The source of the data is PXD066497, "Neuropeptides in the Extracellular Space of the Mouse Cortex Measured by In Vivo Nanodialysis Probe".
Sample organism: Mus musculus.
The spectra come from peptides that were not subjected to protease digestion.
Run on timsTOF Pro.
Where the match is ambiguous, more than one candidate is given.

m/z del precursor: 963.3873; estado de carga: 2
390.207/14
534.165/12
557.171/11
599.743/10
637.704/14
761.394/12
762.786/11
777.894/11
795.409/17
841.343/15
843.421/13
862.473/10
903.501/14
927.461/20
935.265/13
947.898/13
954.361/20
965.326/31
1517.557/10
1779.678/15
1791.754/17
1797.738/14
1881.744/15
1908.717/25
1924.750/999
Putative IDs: {"DEQDNCEETTNEKKDQ": 0.60}
Precursor neutral mass: 1924.760 Da
Interpreted peaks: 761.394 is y6; 841.343 is y14++; 1779.678 is b15